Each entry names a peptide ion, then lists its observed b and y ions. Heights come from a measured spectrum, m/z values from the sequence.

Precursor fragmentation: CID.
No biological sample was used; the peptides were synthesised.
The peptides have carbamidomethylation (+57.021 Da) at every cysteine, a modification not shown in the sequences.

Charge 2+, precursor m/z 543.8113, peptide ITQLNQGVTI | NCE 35
215.139 7 b_2
233.150 69 y_2
343.198 11 b_3
389.239 17 y_4
456.282 43 b_4
517.298 49 y_5
570.325 38 b_5
631.341 61 y_6
698.383 35 b_6
744.425 8 y_7
755.405 4 b_7
854.473 100 b_8
955.521 26 b_9

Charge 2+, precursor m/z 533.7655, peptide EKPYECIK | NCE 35
258.145 4 b_2
259.634 1 b_4++
260.197 1 y_2
404.171 5 b_6++
405.197 14 y_6++
420.228 6 y_3
460.713 1 b_7++
469.244 10 y_7++
518.261 4 b_4
549.270 3 y_4
647.304 2 b_5
712.333 3 y_5
807.334 4 b_6
809.386 100 y_6
920.418 7 b_7
937.481 3 y_7

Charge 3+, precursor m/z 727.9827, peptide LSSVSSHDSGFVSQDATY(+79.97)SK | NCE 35
234.145 3 y_2
239.091 2 y_3++
288.155 2 b_3
325.133 1 y_5++
382.647 2 y_6++
387.224 2 b_4
407.190 1 b_8++
446.676 7 y_7++
474.256 2 b_5
477.174 26 y_3
479.217 1 b_10++
490.192 28 y_8++
539.726 19 y_9++
552.751 16 b_11++
561.288 2 b_6
578.222 26 y_4
602.286 28 b_12++
613.260 12 y_10++
641.771 11 y_11++
645.802 19 b_13++
649.259 44 y_5
685.287 13 y_12++
698.347 9 b_7
709.831 100 b_14++
742.801 7 y_13++
764.286 49 y_6
767.344 26 b_15++
802.863 12 b_16++
811.330 3 y_14++
813.374 6 b_8
853.387 19 b_17++
854.846 3 y_15++
892.345 5 y_7
898.362 18 y_16++
900.406 6 b_9
947.896 13 y_17++
957.427 28 b_10
974.902 13 b_18++
979.377 71 y_8
991.412 36 y_18++
1018.418 10 b_19++
1034.928 8 y_19++
1078.445 10 y_9
1104.496 30 b_11
1203.564 47 b_12
1225.514 1 y_10
1290.596 6 b_13

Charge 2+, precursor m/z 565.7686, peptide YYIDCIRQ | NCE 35
303.178 21 y_2
327.134 55 b_2
402.705 5 y_6++
416.262 8 y_3
440.218 11 b_3
484.237 6 y_7++
492.734 6 b_7++
555.245 9 b_4
576.292 15 y_4
691.319 54 y_5
715.276 5 b_5
804.403 100 y_6
828.360 11 b_6
967.467 3 y_7
984.461 21 b_7

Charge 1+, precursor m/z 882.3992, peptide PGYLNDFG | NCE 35
318.145 11 b_3
431.229 12 b_4
452.178 2 y_4
545.272 27 b_5
565.262 5 y_5
660.299 100 b_6
728.325 5 y_6
785.346 2 y_7
807.367 37 b_7

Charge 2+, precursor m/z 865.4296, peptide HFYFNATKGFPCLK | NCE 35
260.197 6 y_2
285.135 38 b_2
420.228 9 y_3
448.198 19 b_3
475.760 6 y_8++
517.280 97 y_4
568.300 12 y_10++
595.266 28 b_4
641.834 31 y_11++
655.819 9 b_11++
664.349 25 y_5
709.309 28 b_5
721.370 72 y_6
723.366 41 y_12++
735.835 6 b_12++
780.346 34 b_6
792.377 25 b_13++
796.900 94 y_13++
849.465 34 y_7
881.394 12 b_7
950.513 19 y_8
1009.489 44 b_8
1021.550 31 y_9
1066.510 12 b_9
1135.593 41 y_10
1213.579 100 b_10
1282.661 81 y_11
1445.725 100 y_12
1470.662 6 b_12
1592.793 6 y_13

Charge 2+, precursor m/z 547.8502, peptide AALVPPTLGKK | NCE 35
256.166 26 b_3
355.234 18 b_4
370.737 10 y_7++
420.271 5 y_8++
445.313 2 y_4
452.287 1 b_5
476.813 7 y_9++
512.332 2 y_10++
643.414 1 y_6
740.466 100 y_7
839.535 9 y_8
948.588 1 b_10
952.619 1 y_9

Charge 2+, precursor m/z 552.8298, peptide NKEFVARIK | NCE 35
243.145 1 b_2
260.197 5 y_2
309.666 2 b_5++
345.184 2 b_6++
372.188 24 b_3
416.298 14 y_3
423.235 18 b_7++
431.761 4 y_7++
479.777 16 b_8++
487.335 53 y_4
495.808 47 y_8++
519.256 23 b_4
586.404 33 y_5
618.325 15 b_5
689.362 7 b_6
733.472 100 y_6
845.463 13 b_7
862.515 13 y_7
958.547 23 b_8
990.609 1 y_8

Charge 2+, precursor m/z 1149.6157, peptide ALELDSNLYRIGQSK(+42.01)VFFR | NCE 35
469.256 1 y_3
568.324 1 y_4
738.430 2 y_5
825.462 2 y_6
835.462 2 y_13++
856.441 1 b_8
878.978 100 y_14++
936.492 3 y_15++
953.520 2 y_7
993.034 18 y_16++
1010.542 11 y_8
1057.555 2 y_17++
1123.626 8 y_9
1175.605 3 b_10
1288.690 3 b_11
1473.770 2 b_13
1829.976 2 b_16

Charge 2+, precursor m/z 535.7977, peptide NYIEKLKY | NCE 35
182.081 19 y_1
278.114 31 b_2
310.176 12 y_2
391.198 31 b_3
397.245 100 y_6++
423.260 8 y_3
445.261 23 b_7++
478.776 23 y_7++
520.240 8 b_4
551.355 12 y_4
680.398 42 y_5
761.419 19 b_6
793.482 88 y_6
889.514 27 b_7

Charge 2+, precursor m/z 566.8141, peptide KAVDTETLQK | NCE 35
200.139 7 b_2
258.145 11 b_5++
275.171 5 y_2
299.208 11 b_3
388.255 7 y_3
414.235 42 b_4
489.303 32 y_4
515.282 5 b_5
618.346 9 y_5
644.325 18 b_6
719.393 77 y_6
745.373 14 b_7
834.420 53 y_7
858.457 28 b_8
933.489 70 y_8
986.515 35 b_9
1004.526 100 y_9